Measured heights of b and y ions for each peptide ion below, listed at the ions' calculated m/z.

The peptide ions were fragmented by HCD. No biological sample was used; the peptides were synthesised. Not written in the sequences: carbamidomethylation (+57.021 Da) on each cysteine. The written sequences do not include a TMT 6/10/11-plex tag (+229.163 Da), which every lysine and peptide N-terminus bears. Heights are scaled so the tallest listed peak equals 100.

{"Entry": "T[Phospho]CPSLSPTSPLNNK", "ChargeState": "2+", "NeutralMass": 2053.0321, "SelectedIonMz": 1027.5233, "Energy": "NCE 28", "peak_mz": [376.276,411.184,490.319,550.319,571.215,604.362,668.268,717.446,742.420,755.300,814.498,822.435,868.384,901.530,955.416,1002.578,1099.631,1153.516,1186.663,1240.548,1299.747,1386.779,1450.685,1483.832,1564.728,1643.862,1678.771], "h": [38.0,100.0,44.0,2.0,43.0,25.0,2.0,3.0,12.0,5.0,70.0,4.0,23.0,27.0,20.0,5.0,96.0,4.0,49.0,3.0,9.0,5.0,2.0,56.0,3.0,38.0,3.0], "annotation": ["y1","b1","y2","y8²⁺","b2","y3","b3","y4","y12²⁺","b4","y5","y13²⁺","b5","y6","b6","y7","y8","b8","y9","b9","y10","y11","b11","y12","b12","y13","b13"]}

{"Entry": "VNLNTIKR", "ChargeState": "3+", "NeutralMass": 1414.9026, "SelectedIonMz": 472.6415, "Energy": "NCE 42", "peak_mz": [175.119,266.692,323.234,329.239,373.758,430.779,443.282,487.321,544.343,556.366,670.409,746.509,771.456,860.552,884.540,973.636,1087.678], "h": [86.0,5.0,4.0,39.0,10.0,6.0,100.0,8.0,42.0,38.0,39.0,5.0,21.0,7.0,7.0,4.0,20.0], "annotation": ["y1","y2²⁺","y3²⁺","b1","y4²⁺","y5²⁺","b2","y6²⁺","y7²⁺","b3","b4","y4","b5","y5","b6","y6","y7"]}

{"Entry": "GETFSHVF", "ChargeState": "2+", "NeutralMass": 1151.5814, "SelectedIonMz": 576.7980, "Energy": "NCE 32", "peak_mz": [166.086,265.155,402.214,416.234,444.724,494.258,517.282,664.350,751.382,888.441], "h": [3.0,5.0,3.0,3.0,54.0,13.0,6.0,24.0,100.0,13.0], "annotation": ["y1","y2","y3","b2","b6²⁺","b7²⁺","b3","b4","b5","b6"]}

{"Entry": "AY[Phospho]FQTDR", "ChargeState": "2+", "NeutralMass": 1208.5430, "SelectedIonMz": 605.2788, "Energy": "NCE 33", "peak_mz": [175.119,290.146,301.207,391.194,544.237,666.321,691.305,819.364,909.350,920.412,1035.439], "h": [100.0,13.0,10.0,8.0,12.0,5.0,17.0,18.0,4.0,4.0,44.0], "annotation": ["y1","y2","b1","y3","b2","y5","b3","b4","y6","b5","b6"]}

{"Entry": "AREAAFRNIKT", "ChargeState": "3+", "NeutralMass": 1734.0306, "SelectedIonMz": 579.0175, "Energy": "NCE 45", "peak_mz": [120.066,229.158,301.207,364.716,438.250,457.308,477.323,516.301,575.351,586.351,590.407,629.865,639.872,657.388,704.450,728.425,875.494,1258.722], "h": [15.3,15.3,34.1,12.9,17.7,17.7,100.0,20.0,21.2,21.2,30.6,34.1,23.5,14.1,48.2,23.5,28.2,27.1], "annotation": ["y1","b2²⁺","b1","b5²⁺","b6²⁺","b2","y2","b7²⁺","y8²⁺","b3","y3","b9²⁺","y9²⁺","b4","y4","b5","b6","b9"]}

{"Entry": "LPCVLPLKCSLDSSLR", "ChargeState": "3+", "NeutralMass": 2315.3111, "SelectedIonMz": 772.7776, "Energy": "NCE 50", "peak_mz": [175.119,288.203,343.254,375.235,440.307,462.267,577.294,600.338,699.406,752.921,770.461,777.410,812.490,937.441,1294.699,1407.783,1504.835], "h": [67.0,10.0,90.0,7.0,7.0,100.0,7.0,42.0,19.0,2.0,1.0,7.0,8.0,8.0,2.0,1.0,5.0], "annotation": ["y1","y2","b1","y3","b2","y4","y5","b3","b4","y11²⁺","b9²⁺","y7","b5","y8","y9","y10","y11"]}

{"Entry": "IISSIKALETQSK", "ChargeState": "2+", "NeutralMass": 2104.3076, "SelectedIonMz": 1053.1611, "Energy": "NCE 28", "peak_mz": [343.254,376.276,456.338,463.308,543.370,586.394,591.366,630.402,642.936,681.922,692.414,707.458,738.464,743.486,757.982,781.980,821.457,822.011,825.496,865.527,882.038,934.541,1005.578,1100.744,1171.781,1284.865,1362.836,1413.908,1475.920,1514.956,1562.952,1643.014,1649.984,1730.046,1763.068], "h": [100.0,62.0,83.0,57.0,34.0,8.0,32.0,39.0,11.0,26.0,85.0,20.0,17.0,38.0,12.0,43.0,56.0,25.0,47.0,24.0,70.0,47.0,92.0,78.0,45.0,50.0,80.0,70.0,21.0,27.0,33.0,31.0,55.0,17.0,53.0], "annotation": ["b1","y1","b2","y2","b3","b7²⁺","y3","b4","b8²⁺","y8²⁺","y4","b9²⁺","y9²⁺","b5","b10²⁺","y10²⁺","y5","b11²⁺","y11²⁺","b12²⁺","y12²⁺","y6","y7","b6","b7","b8","y8","b9","y9","b10","y10","b11","y11","b12","y12"]}

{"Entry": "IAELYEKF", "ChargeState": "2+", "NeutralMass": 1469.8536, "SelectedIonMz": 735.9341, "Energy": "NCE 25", "peak_mz": [343.254,414.291,523.344,543.334,652.387,653.395,656.418,815.450,819.481,928.534,948.524,1057.577,1128.614], "h": [99.0,29.0,52.0,60.0,29.0,100.0,39.0,41.0,21.0,33.0,22.0,23.0,58.0], "annotation": ["b1","b2","y2","b3","y3","b7²⁺","b4","y4","b5","y5","b6","y6","y7"]}

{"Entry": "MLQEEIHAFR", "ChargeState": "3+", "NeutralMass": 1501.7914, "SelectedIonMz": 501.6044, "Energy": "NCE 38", "peak_mz": [175.119,265.645,322.187,361.211,386.709,393.224,451.230,474.295,530.283,555.794,591.313,602.353,643.367,731.396,772.410,860.439,901.453,973.523,1029.511], "h": [35.0,100.0,38.0,52.0,1.0,94.0,2.0,74.0,98.0,3.0,1.0,51.0,28.0,45.0,13.0,43.0,10.0,7.0,2.0], "annotation": ["y1","y4²⁺","y2","b1","y6²⁺","y3","y7²⁺","b2","y4","b7²⁺","b8²⁺","b3","y5","b4","y6","b5","y7","b6","y8"]}

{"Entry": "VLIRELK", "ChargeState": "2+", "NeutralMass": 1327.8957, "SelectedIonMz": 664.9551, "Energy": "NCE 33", "peak_mz": [329.239,376.276,387.755,420.779,442.323,444.297,477.321,489.360,500.839,555.407,618.402,711.508,774.503,840.550,887.588,1000.672], "h": [47.0,100.0,7.0,9.0,29.0,10.0,8.0,33.0,15.0,19.0,31.0,16.0,12.0,12.0,12.0,23.0], "annotation": ["b1","y1","y4²⁺","b5²⁺","b2","y5²⁺","b6²⁺","y2","y6²⁺","b3","y3","b4","y4","b5","y5","y6"]}